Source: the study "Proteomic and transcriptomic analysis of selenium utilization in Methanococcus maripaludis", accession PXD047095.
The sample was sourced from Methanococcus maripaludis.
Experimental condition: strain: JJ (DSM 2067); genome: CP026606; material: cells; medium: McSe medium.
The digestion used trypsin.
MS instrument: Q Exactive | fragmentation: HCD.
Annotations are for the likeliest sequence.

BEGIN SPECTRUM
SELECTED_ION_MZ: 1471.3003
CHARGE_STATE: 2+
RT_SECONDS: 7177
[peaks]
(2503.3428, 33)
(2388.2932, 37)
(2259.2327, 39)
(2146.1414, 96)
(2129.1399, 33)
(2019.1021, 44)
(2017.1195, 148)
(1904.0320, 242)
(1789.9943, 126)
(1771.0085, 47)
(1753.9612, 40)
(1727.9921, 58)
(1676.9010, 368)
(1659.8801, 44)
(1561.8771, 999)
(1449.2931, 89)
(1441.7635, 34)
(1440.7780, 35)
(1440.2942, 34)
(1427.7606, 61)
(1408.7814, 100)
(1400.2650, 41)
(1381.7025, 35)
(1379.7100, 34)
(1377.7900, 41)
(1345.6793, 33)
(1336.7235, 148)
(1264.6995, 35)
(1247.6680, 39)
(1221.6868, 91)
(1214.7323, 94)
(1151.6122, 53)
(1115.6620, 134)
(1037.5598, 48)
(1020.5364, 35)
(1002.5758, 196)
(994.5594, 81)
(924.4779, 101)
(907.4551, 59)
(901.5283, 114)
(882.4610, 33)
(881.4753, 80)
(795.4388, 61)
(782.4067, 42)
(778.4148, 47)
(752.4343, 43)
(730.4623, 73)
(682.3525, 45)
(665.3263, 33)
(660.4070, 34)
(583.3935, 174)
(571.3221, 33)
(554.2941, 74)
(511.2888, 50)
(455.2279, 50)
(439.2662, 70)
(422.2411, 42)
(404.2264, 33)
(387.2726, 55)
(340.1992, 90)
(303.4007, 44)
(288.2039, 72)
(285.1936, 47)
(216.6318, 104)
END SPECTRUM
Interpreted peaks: y2 +IR = 288.2039, y3 +V = 387.2726, y5 +PV = 583.3935, y6 +F = 730.4623, y8 +GN = 901.5283, y9 +T = 1002.5758, y10 +I = 1115.6620, y11 +V = 1214.7323, y12 +Y = 1377.7900, y14 +PS = 1561.8771, y15 +D = 1676.9010, y16 +I = 1789.9943, y21 = 2388.2932, b4 = 439.2662, b5 +D = 554.2941, b6 +Q = 682.3525, b7 +L = 795.4388, b8 +E = 924.4779, b9 +L = 1037.5598, y15-NH3 = 1659.8801, y19-H2O = 2129.1399, b4-NH3 = 422.2411, b6-NH3 = 665.3263, b7-NH3 = 778.4148, b8-NH3 = 907.4551, b9-NH3 = 1020.5364, b11-H2O = 1247.6680, int(PAK(+43.01)) = 340.1992, int(PAK(+43.01)D) = 455.2279
Top candidate: VPAK(+43.01)DQLELDIDPSYVITGNFPVVIR
ID confidence: 75%
Not ruled out: (+43.01)-VPAKDQLELDIDPSYVITGNFPVVIR - 15%
These differ only in where the modification sits.